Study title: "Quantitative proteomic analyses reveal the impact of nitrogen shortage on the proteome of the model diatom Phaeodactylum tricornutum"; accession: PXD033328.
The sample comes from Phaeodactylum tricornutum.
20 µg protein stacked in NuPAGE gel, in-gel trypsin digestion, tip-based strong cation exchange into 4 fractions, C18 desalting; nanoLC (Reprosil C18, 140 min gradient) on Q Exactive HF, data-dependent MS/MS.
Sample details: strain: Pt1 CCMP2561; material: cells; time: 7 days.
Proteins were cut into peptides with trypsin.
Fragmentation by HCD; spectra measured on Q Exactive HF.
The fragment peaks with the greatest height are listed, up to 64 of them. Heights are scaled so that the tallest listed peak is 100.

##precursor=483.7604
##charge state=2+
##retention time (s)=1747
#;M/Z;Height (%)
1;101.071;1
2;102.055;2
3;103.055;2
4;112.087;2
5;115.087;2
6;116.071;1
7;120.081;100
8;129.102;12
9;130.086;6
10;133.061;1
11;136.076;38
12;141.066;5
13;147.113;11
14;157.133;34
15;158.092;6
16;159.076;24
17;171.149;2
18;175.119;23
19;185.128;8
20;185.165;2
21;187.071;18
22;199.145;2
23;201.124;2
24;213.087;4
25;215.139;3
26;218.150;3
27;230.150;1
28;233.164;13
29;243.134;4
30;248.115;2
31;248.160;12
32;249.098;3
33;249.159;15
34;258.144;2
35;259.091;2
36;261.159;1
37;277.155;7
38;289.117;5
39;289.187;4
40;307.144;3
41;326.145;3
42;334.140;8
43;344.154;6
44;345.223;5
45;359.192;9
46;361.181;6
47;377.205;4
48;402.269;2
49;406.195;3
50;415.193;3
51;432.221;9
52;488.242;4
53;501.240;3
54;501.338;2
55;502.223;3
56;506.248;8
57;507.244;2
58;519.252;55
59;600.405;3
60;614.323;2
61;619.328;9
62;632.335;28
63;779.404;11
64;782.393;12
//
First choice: ALYLEETK
Match confidence: confident
Molecular formula: C44H71N9O15 | Theoretical neutral mass: 965.5070 Da | Cleavages seen: 6 of 7 | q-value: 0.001 | From protein: Translation initiation factor beta propellor-like domain-containing protein (PTTT1_LOCUS53454, A0A8J9X8R0) | Taxon: Phaeodactylum tricornutum | Precursor neutral mass: 965.506 Da | Order not fixed by the main ion series: A1-L2
Peak annotations:
102.055	imm. E
129.102	y1-H2O
130.086	y1-NH3
136.076	imm. Y
147.113	y1
157.133	a2
185.128	b2
230.150	y2-H2O
248.160	y2
359.192	y3-H2O
377.205	y3
406.195	internal YLE
506.248	y4
619.328	y5
782.393	y6